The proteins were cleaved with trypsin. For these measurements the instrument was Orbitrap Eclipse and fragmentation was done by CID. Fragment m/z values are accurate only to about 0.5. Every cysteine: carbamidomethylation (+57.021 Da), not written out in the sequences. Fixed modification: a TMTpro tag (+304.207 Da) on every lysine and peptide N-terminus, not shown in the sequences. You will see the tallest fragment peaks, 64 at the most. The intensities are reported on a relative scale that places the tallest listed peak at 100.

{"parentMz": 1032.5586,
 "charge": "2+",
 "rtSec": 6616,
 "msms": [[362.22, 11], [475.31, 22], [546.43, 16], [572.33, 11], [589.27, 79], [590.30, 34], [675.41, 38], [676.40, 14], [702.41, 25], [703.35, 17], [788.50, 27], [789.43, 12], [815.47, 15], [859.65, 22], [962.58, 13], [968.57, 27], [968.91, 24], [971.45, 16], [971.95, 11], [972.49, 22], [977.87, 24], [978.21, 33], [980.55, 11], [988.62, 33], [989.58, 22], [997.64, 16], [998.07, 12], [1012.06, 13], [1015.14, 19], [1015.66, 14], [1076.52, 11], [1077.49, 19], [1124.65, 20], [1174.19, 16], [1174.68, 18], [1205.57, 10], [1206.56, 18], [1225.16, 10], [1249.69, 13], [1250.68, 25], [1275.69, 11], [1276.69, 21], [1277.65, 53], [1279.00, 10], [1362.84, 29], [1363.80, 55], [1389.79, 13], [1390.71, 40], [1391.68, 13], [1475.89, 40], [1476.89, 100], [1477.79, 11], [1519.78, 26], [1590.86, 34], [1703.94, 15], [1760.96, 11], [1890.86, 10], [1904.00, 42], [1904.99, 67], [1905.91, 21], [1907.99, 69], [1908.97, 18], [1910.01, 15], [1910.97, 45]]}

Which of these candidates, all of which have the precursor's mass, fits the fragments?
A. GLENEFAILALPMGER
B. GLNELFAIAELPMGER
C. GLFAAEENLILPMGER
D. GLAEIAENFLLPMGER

D

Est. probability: 99%
What each peak is:
362.22 b(1)
475.31 b(2)
546.43 b(3)
572.33 y(5)-NH3
589.27 y(5)
590.30 y(5) iso1
675.41 b(4)
676.40 b(4) iso1
702.41 y(6)
788.50 b(5)
789.43 b(5) iso1
815.47 y(7)
859.65 b(6)
962.58 y(8)
988.62 b(7)
989.58 b(7) iso1
1076.52 y(9)
1205.57 y(10)
1249.69 b(9)
1276.69 y(11)
1362.84 b(10)
1389.79 y(12)
1475.89 b(11)
1703.94 b(13)
1760.96 b(14)